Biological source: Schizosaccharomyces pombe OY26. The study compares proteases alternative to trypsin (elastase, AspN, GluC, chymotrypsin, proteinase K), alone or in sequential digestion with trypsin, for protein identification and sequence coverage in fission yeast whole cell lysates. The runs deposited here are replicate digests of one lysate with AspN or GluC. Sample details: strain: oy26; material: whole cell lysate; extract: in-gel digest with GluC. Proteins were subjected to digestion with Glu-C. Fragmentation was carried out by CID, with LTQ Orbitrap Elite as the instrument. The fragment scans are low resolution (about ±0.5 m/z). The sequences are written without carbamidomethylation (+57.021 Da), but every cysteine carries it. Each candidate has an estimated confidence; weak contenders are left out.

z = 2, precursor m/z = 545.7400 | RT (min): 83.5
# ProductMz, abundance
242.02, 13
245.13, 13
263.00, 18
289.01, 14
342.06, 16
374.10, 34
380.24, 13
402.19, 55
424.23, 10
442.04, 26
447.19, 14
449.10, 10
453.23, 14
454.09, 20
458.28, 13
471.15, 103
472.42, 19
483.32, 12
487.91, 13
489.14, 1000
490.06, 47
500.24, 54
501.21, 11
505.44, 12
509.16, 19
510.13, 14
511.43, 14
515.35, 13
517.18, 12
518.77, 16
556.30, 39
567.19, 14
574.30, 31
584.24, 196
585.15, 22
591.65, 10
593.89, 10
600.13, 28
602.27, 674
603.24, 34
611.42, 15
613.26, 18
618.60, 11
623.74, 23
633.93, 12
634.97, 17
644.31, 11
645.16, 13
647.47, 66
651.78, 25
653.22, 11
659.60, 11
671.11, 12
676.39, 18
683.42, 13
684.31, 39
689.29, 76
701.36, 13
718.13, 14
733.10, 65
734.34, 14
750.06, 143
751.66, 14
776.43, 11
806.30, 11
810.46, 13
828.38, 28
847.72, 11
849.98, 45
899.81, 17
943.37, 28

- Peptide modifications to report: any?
  None.

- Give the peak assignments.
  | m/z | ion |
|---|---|
| 489.14 | y(4) |
| 602.27 | y(5) +L |
| 689.29 | y(6) +S |
| 402.19 | b(4) |
| 828.38 | b(8) |
| 943.37 | b(9) +D |
| 574.30 | a(6) |
| 471.15 | b(5)-H2O or y(4)-H2O |
| 584.24 | b(6)-H2O or y(5)-H2O |
| 490.06 | y(4) 13C |
| 603.24 | y(5) 13C |

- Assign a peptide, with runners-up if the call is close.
  ACGLSLPEDE
Match confidence: 0.99
Could also be: none found

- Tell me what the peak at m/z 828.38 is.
  The peak at m/z 828.38 belongs to b(8), i.e. the first 8 residues (ACGLSLPE), charge 1+.